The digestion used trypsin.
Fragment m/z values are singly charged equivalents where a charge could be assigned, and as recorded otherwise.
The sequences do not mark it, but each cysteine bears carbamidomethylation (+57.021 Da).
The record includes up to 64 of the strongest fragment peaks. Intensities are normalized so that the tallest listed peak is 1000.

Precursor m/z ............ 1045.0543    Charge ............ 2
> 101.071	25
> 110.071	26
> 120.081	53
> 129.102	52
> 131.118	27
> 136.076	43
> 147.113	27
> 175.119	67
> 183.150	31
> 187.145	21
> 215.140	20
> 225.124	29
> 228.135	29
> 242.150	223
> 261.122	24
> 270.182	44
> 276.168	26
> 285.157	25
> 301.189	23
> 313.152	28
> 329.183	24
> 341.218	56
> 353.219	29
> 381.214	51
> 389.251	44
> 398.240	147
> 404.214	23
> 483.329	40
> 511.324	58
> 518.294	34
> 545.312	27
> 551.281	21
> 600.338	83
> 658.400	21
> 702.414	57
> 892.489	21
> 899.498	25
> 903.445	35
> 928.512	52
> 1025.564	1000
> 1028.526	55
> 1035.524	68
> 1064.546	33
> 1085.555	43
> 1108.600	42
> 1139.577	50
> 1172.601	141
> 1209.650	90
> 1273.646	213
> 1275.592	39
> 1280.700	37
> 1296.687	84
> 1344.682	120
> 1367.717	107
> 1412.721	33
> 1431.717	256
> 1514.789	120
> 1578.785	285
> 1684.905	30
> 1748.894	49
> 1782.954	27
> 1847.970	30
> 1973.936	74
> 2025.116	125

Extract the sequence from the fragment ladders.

The precursor at m/z 1045.0543 with charge 2+ has a neutral mass of 2088.094 Da.

y series, reading in from the C-terminus, initial value water plus a proton (19.018):
y1 175.119: +156.101 = R
y2 276.168: +101.049 = T
y3 389.251: +113.083 = L/I
y4 518.294: +129.043 = E
y6 702.414: +184.120 = perhaps A + L/I (order unknown)
y8 928.512: +226.098 = perhaps E + P (order unknown)
y9 1025.564: +97.052 = P
y10 1172.601: +147.037 = M(+15.99)
y11 1273.646: +101.045 = T
y12 1344.682: +71.036 = A
y13 1431.717: +87.035 = S
y14 1578.785: +147.068 = F
y16 1748.894: +170.109 = perhaps A + V, or G + L/I (order unknown)
y17 1847.970: +99.076 = V
What is left from the last y ion to MH+: 241.13 = perhaps L/I + Q (order unknown)

b ladder as read from the N-terminus, with a proton (1.007) as the base:
b2 242.150: +241.143 = perhaps L/I + Q (order unknown)
b3 341.218: +99.068 = V
b4 398.240: +57.022 = G
b5 511.324: +113.084 = L/I
b(n) 1064.546: +553.222 = a stretch that the mass alone does not identify

Putting the steps together: <gap 241.143>VGLFSATM(+15.99)P<gap 226.098><gap 184.120>ELTR. This is not a full sequence. Read L as L or I.

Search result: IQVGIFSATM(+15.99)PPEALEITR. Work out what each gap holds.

The gap of 241.143 is IQ, calculated 241.143.
The gap of 226.098 is PE, calculated 226.095.
The gap of 184.120 is AL, calculated 184.121.
The peptide's calculated mass is 2088.093 Da.

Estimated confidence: 99%
Peak annotations: 175.119: y1, 276.168: y2, 389.251: y3, 518.294: y4, 702.414: y6, 928.512: y8, 1025.564: y9, 1172.601: y10, 1273.646: y11, 1344.682: y12, 1431.717: y13, 1578.785: y14, 1748.894: y16, 1847.970: y17, 242.150: b2, 341.218: b3, 398.240: b4, 511.324: b5, 1064.546: b10, 1108.600: y10-CH4SO, 1209.650: y11-CH4SO, 1367.717: y13-CH4SO, 1514.789: y14-CH4SO, 225.124: b2-NH3, 381.214: b4-NH3, 899.498: b9-H2O, 483.329: a5, 187.145: internal IT-CO, 215.140: internal IT, 228.135: internal QV, 270.182: internal VGI, 285.157: internal QVG, 101.071: imm Q, 120.081: imm F